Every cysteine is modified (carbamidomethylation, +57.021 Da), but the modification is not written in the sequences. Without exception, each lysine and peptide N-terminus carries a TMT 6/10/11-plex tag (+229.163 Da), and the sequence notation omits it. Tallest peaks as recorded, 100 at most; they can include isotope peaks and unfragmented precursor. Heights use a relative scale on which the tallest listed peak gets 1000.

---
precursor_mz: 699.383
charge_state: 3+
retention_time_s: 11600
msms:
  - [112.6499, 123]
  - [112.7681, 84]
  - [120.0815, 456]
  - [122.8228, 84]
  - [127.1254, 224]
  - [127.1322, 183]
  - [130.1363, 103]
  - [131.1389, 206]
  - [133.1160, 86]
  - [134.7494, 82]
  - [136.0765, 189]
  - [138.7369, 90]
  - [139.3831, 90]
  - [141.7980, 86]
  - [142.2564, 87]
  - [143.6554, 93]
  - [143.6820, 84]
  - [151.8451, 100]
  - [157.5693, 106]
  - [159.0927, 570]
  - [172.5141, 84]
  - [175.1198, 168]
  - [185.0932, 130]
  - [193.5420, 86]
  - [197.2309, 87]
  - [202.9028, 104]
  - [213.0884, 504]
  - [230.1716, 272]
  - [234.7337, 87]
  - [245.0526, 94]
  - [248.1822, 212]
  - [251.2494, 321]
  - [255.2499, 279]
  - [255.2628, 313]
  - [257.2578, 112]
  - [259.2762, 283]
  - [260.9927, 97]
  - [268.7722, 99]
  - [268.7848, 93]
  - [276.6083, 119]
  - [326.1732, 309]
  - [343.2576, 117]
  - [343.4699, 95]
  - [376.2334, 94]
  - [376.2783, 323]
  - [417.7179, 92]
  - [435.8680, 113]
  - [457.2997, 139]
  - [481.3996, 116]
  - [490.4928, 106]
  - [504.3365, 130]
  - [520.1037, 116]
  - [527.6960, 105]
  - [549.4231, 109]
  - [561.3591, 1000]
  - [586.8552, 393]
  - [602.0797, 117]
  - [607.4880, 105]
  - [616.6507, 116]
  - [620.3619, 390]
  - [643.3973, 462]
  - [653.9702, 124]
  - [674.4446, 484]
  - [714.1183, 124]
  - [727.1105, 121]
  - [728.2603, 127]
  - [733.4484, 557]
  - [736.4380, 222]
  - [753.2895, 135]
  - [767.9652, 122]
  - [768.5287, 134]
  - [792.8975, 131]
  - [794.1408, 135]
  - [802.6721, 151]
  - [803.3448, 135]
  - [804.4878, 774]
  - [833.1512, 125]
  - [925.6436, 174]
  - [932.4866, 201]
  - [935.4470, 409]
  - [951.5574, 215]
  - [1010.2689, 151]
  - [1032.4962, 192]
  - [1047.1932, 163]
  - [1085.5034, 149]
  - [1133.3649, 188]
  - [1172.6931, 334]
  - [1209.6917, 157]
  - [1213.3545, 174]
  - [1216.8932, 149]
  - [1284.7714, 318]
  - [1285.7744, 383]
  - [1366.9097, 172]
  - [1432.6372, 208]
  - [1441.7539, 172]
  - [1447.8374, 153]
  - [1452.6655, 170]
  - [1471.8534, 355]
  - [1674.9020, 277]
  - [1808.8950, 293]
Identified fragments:
175.12: y1 +R
935.45: y7
1032.50: y8 +P
457.30: b2 +NI
620.36: b3 +Y
733.45: b4 +L
804.49: b5 +A
951.56: b6 +F
120.08: immonium F
136.08: immonium Y
230.17: cleaved tag
127.13: reporter ion
127.13: reporter ion
130.14: reporter ion
131.14: reporter ion
Top candidate: NIYLAFLPPCVFQER
Reliability: 98%
PTMs: only the fixed ones | Molecular formula: C96[13C]4H151N22[15N]O24S | Calculated monoisotopic mass: 2095.1128 Da | Protein match: Uncharacterized protein (MGAL_10B085410, A0A8B6G8K2) | Residues: 194-208 | Species: Mytilus galloprovincialis

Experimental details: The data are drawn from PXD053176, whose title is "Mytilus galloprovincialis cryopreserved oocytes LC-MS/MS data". Sample origin: Mytilus galloprovincialis. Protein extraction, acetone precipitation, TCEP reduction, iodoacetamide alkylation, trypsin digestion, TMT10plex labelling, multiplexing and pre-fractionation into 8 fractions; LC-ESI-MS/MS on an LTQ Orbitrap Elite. Experimental condition: material: oocytes; multiplexed conditions: seawater control, DMSO 1.5 M, ethylene glycol 1.5 M, each cryoprotectant with flash freezing or monitored slow freezing; fraction: 8. Peptides were produced with trypsin as the protease. The data come from LTQ Orbitrap Elite.